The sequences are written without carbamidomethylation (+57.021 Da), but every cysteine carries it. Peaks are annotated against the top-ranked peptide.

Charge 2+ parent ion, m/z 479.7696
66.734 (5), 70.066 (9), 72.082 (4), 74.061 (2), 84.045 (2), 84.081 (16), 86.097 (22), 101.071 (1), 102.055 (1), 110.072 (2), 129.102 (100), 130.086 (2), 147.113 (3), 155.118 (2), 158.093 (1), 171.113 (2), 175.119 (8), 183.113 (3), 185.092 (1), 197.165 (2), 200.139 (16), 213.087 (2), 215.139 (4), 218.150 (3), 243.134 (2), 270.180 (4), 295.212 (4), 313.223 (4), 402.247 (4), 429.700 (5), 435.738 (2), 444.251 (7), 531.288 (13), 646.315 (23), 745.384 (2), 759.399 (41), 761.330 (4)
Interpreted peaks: [(72.082, "imm. V"), (84.045, "imm. E-H2O"), (84.081, "imm. K-NH3"), (86.097, "imm. L/I"), (101.071, "imm. Q"), (102.055, "imm. E"), (158.093, "y1-NH3"), (175.119, "y1"), (183.113, "b2-NH3"), (200.139, "b2"), (295.212, "b3-H2O"), (313.223, "b3"), (402.247, "y3"), (435.738, "y7-NH3++"), (444.251, "y7++"), (531.288, "y4"), (646.315, "y5"), (759.399, "y6")]
Match: AKLDEQVR (near certain, 99%)
Modified residues: none
Elemental formula: C40H71N13O14
Precursor mass error: +0.3 ppm
Bonds covered: 6 of 7
Order taken from the database: Q6-V7

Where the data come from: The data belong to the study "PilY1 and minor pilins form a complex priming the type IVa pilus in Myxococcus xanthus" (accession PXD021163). The biological source of the sample is Myxococcus xanthus DK 1622. The sample: strain: DK1622 derivative. Proteins were subjected to digestion with trypsin. The instrument in this experiment was Q Exactive.